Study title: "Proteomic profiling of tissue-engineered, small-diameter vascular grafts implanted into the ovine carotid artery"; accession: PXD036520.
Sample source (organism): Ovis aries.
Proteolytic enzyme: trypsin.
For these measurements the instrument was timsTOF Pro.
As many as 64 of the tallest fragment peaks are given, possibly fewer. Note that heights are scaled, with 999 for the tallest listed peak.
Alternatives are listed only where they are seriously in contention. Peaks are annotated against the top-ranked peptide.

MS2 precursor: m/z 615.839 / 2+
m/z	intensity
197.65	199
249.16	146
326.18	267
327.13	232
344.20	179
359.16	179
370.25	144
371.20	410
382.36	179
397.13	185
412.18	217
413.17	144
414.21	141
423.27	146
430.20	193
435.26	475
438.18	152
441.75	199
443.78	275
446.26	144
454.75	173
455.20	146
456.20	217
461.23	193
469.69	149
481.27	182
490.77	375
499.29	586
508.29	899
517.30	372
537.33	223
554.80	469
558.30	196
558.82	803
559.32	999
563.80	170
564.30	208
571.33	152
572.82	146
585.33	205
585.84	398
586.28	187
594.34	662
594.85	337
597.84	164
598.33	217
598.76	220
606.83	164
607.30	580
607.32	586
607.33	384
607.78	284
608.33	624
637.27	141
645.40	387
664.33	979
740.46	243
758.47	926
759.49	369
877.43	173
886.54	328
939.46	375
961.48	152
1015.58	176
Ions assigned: y4 446.26, y5 +A 517.30, y6 +K 645.40, y7 +L 758.47, y8 +Q 886.54, y8^2 443.78, y9 +E 1015.58, y9^2 508.29, y10^2 +T 558.82, b5 586.28, y5-18 499.29, y7-18 740.46, y8-17^2 435.26, b3-18 327.13, b4-18 455.20, parent-18^2 606.83, parent-17^2 607.33, internal-TEQ 359.16, internal-QLK 370.25, internal-EQL 371.20, y10^2 M+1 559.32
Proposed sequence: [Carbamyl]-ATEQLKALGEK
Confidence: 70%
Observed mass: 1229.663 Da